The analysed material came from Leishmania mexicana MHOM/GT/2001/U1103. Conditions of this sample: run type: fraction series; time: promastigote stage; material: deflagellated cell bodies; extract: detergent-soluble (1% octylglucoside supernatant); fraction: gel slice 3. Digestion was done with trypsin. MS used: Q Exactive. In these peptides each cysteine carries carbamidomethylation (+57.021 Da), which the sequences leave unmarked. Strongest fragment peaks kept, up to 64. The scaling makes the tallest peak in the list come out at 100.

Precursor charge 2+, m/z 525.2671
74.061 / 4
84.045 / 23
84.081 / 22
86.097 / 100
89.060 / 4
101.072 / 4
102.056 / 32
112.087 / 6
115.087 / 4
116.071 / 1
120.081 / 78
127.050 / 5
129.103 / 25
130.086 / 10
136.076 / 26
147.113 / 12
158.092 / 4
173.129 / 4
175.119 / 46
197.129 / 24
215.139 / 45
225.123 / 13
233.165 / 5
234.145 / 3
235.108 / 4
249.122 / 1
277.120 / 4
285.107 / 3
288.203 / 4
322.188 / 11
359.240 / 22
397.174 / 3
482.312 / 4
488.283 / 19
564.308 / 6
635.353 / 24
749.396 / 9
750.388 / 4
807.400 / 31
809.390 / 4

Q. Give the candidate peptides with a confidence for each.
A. ELGDFEALR
Chance of being right: 0.99

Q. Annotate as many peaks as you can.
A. 175.119 [y1] | 288.203 [y2] | 359.240 [y3] | 488.283 [y4] | 635.353 [y5] | 807.400 [y7] | 158.092 [y1-NH3] | 225.123 [b2-H2O] | 397.174 [b4-H2O] | 102.056 [a1] | 215.139 [a2] | 249.122 [int FE-CO] | 277.120 [int FE] | 84.045 [imm. E-H2O] | 86.097 [imm. L/I] | 112.087 [imm. R-NH3] | 120.081 [imm. F]

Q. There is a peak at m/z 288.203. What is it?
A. m/z 288.203: y2, the last 2 residues (LR), charge 1+.

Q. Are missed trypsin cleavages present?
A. None.

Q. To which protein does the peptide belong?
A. Uncharacterized protein (LMXM_08_29_1470, E9ALS6), residues 161 to 169.